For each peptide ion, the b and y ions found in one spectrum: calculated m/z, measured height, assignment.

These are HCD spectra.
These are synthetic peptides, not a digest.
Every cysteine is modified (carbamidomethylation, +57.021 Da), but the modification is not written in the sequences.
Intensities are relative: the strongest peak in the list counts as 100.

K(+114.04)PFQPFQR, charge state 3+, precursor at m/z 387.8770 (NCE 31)
    (175.119,18) y1+
    (244.137,1) b3++
    (274.153,14) y4++
    (303.178,21) y2+
    (338.182,1) y5++
    (340.198,25) b2+
    (450.246,34) y3+
    (460.243,1) y7++
    (487.266,41) b3+
    (494.256,1) b7++
    (547.299,100) y4+
    (615.325,9) b4+
    (675.357,3) y5+
    (822.426,3) y6+
    (859.446,2) b6+
    (919.478,2) y7+

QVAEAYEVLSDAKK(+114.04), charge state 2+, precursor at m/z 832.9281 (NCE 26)
    (228.134,36) b2+
    (261.156,30) y1+
    (299.171,19) b3+
    (389.251,17) y2+
    (428.214,18) b4+
    (460.288,31) y3+
    (499.251,19) b5+
    (575.315,22) y4+
    (662.347,88) y5+
    (719.365,18) y12++
    (775.431,100) y6+
    (791.357,20) b7+
    (874.499,61) y7+
    (890.425,23) b8+
    (1003.542,83) y8+
    (1166.605,78) y9+
    (1237.642,52) y10+
    (1366.685,29) y11+
    (1437.722,68) y12+

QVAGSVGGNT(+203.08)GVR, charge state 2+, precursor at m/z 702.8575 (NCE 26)
    (175.119,3) y1+
    (228.134,64) b2+
    (299.171,31) b3+
    (356.193,6) b4+
    (443.225,16) b5+
    (525.265,7) y9++
    (542.293,12) b6+
    (806.400,10) y6+
    (863.422,86) y7+
    (962.490,28) y8+
    (1049.522,13) y9+
    (1106.544,47) y10+
    (1177.581,100) y11+